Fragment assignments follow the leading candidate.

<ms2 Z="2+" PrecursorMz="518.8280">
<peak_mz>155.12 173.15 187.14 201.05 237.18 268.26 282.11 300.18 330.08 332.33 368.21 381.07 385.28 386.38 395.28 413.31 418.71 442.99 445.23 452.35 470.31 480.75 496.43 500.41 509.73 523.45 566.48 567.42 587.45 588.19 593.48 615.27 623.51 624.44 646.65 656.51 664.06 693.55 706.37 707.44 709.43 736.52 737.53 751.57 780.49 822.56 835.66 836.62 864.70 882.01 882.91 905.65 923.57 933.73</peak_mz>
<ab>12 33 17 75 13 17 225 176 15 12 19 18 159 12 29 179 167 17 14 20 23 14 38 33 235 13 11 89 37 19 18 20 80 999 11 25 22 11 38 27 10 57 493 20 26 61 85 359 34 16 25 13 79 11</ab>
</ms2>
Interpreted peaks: {"y2+ +LK(+8.01)": 268.26, "y4+ +DL": 496.43, "y5+ +A": 567.42, "y6+ +G": 624.44, "y7+ +L": 737.53, "y8+ +V": 836.62, "y8++": 418.71, "y9+ +S": 923.57, "b2+ +LS": 201.05, "b3+ +V": 300.18, "b4+ +L": 413.31, "b5+ +G": 470.31, "b7+ +AD": 656.51, "b3-H2O+": 282.11, "b4-H2O+": 395.28, "b9-H2O+": 864.70, "a2+": 173.15, "a4+": 385.28, "precursor-H2O++": 509.73}
Putative peptide: LSVLGADLLK(+8.01)
ID confidence: secure
PTMs: a heavy SILAC label on K10 | Mass error: -0.5 ppm | Intensity explained: 80% | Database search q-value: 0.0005 | Taxon: Staphylococcus aureus | Neutral mass: 1035.641 Da

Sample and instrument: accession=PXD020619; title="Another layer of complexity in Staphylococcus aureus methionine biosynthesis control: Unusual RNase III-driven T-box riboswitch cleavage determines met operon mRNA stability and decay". Sample from Staphylococcus aureus subsp. aureus str. Newman. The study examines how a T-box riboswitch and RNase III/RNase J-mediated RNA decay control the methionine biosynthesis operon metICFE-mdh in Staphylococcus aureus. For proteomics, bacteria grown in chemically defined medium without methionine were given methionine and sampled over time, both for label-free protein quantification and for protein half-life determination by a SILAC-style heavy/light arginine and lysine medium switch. Enzyme used for proteolysis: trypsin. Fragment tolerance: 0.5 m/z.